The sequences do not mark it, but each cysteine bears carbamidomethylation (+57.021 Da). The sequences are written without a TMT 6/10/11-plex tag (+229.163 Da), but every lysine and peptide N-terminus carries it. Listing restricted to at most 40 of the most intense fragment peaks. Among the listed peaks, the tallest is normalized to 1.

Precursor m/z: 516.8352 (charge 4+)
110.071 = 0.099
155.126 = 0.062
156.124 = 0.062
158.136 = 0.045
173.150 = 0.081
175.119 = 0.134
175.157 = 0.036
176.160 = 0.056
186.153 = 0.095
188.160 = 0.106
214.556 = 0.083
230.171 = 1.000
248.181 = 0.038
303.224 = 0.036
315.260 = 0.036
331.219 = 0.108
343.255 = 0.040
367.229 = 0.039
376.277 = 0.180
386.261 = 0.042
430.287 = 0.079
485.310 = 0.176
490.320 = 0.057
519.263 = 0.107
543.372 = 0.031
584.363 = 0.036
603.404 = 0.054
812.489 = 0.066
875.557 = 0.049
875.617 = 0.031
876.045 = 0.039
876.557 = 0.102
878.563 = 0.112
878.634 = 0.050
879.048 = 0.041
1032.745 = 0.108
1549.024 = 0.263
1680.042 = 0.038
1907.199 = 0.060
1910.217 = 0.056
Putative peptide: SSDTLKLQKK - 0.60
Assigned peaks:
mz,ion
230.171,tag ion
376.277,y1
519.263,b3

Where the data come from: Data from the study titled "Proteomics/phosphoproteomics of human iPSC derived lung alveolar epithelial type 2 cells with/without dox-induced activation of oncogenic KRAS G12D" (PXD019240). organism=Homo sapiens. The sample: strain: iPSC line with NKX2-1 GFP and SFTPC tdTomato reporters; material: iPSC-derived alveolar epithelial type 2 cells; genotype: doxycycline-inducible KRAS G12D in AAVS1; extract: whole proteome; tmt mix: doxycycline vs vehicle. The protease used was trypsin. Spectra from Q Exactive HF-X. The software merged each recognised isotope cluster into one peak at charge 1.